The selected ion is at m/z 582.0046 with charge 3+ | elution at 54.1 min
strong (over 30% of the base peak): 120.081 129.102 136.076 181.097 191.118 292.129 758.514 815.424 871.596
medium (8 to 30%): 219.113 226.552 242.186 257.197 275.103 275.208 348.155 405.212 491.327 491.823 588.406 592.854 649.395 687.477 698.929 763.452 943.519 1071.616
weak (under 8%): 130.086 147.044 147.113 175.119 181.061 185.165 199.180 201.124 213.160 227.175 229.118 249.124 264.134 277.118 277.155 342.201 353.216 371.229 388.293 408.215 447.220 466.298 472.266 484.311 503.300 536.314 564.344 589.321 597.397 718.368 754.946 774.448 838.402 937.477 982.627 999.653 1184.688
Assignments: y1 175.119 | y3 405.212 | y5 589.321 | y6 718.368 | y7 815.424 | y7^2+ 408.215 | y8 943.519 | y8^2+ 472.266 | y9 1071.616 | y9^2+ 536.314 | y10 1184.688 | y10^2+ 592.854 | y11^2+ 649.395 | y12^2+ 698.929 | y13^2+ 763.452 | b2 219.113 | b3 348.155 | b4 447.220 | y13-17^2+ 754.946 | a2 191.118 | internal EVI 342.201 | immonium F 120.081
Peptide: AFEVILKKPEALTER
Estimated confidence: 99%
Could also be: none
Mods: none; Molecular formula: C80H134N20O23; Error: -0.6 ppm; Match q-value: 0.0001; Protein's organism: Fervidobacterium pennivorans; Observed mass: 1742.992 Da; Order not fixed by the main ion series: A1-F2, A11-L12, T13-E14

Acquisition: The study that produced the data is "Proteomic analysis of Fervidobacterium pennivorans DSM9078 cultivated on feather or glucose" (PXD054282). The sample was sourced from Fervidobacterium pennivorans DSM 9078. Recorded for this sample: strain: DSM 9078; genome: CP003260. enzyme=trypsin. Spectrometer: Orbitrap Exploris 480.